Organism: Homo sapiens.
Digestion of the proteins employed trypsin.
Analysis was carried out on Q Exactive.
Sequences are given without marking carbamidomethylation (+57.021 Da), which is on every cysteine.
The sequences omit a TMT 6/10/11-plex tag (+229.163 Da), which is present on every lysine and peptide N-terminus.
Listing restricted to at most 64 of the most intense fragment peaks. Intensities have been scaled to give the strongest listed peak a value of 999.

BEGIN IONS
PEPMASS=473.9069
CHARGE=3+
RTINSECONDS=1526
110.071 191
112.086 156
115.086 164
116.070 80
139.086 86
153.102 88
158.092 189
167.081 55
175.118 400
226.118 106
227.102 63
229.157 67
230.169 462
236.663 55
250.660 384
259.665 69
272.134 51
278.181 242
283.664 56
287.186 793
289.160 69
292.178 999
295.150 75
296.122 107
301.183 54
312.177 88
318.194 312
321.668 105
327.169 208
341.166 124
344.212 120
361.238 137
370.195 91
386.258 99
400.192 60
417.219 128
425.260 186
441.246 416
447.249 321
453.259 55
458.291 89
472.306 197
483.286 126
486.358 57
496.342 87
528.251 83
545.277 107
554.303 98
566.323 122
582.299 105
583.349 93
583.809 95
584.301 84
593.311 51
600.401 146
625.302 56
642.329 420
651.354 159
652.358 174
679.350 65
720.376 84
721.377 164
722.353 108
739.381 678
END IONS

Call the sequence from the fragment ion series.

Precursor neutral mass is 1418.699 Da (m/z 473.9069, charge state 3+).

Stepping through the y ions from the C-terminus, beginning from water plus a proton (19.018):
y1 175.118: +156.100 = R
y(n) 289.160: +114.042 = tentatively N, or G + G
y(n) 417.219: +128.059 = Q
y(n) 545.277: +128.058 = Q
y(n) 642.329: +97.052 = P
y(n) 739.381: +97.052 = P
How far from the last y ion to MH+? 680.33 = a gap, left open

That gives [680.33]PPQQ[114.042]R; these steps do not settle the rest.

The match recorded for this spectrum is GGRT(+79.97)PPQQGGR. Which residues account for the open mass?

Gap 680.33 -> (+229.16)-GGRT(+79.97) (680.321)
Gap 114.042 -> GG (114.043)
Calculated mass 1418.698 Da; observed 1418.699 Da.

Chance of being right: 99%
Fragment ions:
112.086	imm. R-NH3
158.092	y1-NH3
175.118	y1
226.118	int. PQ
230.169	tag ion
250.660	b3 2+
272.134	y3-NH3
289.160	y3
292.178	b4-H3PO4 2+
321.668	y6 2+
341.166	b4 2+
344.212	b2
370.195	y7 2+
400.192	y4-NH3
417.219	y4
441.246	precursor-H3PO4 3+
453.259	b7-H3PO4 2+
483.286	b3-NH3
528.251	y5-NH3
545.277	y5
583.349	b4-H3PO4
625.302	y6-NH3
642.329	y6
722.353	y7-NH3
739.381	y7